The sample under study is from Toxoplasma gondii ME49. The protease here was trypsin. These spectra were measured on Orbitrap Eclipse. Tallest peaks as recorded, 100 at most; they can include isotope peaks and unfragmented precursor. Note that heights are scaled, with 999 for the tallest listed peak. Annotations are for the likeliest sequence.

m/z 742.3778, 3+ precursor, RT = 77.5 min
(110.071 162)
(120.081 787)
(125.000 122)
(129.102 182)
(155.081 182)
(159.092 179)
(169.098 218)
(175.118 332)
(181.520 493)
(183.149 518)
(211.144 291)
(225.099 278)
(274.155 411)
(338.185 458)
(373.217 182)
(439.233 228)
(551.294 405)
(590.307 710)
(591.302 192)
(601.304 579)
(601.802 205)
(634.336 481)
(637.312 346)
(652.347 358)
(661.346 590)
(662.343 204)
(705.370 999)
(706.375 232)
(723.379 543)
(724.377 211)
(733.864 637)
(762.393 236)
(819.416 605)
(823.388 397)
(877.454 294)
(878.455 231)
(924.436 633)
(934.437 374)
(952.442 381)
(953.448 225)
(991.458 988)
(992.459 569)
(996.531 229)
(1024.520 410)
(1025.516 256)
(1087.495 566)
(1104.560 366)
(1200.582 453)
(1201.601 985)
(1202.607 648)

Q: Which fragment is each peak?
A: 175.12 [y1 +R], 590.31 [y6], 661.35 [y7 +A], 762.39 [y8 +T], 819.42 [y9 +G], 934.44 [y10 +D], 991.46 [y11 +G], 1104.56 [y12 +L], 1201.60 [y13 +P], 601.30 [y13^2], 225.10 [b2 +SH], 338.19 [b3 +L], 551.29 [b6 +AAA], 652.35 [b7 +T], 723.38 [b8 +A], 877.45 [b10 +PG], 439.23 [b10^2], 1024.52 [b11 +F], 634.34 [b7-18], 705.37 [b8-18], 996.53 [a11], 155.08 [internal PG], 169.10 [internal AP], 183.15 [internal PL-28], 211.14 [internal PL], 110.07 [immonium H], 120.08 [immonium F], 601.80 [y13^2 isotope], 706.38 [b8-18 isotope], 724.38 [b8 isotope], 878.46 [b10 isotope], 992.46 [y11 isotope], 1025.52 [b11 isotope], 1202.61 [y13 isotope]

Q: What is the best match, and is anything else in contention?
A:
  SHLAAATAPGFPLGDGTAPFGGGR (prob. 99%)

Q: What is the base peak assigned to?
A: At m/z 705.370 the ion is b8-18, which denotes the first 8 residues (SHLAAATA), charge 1+ after loss of water.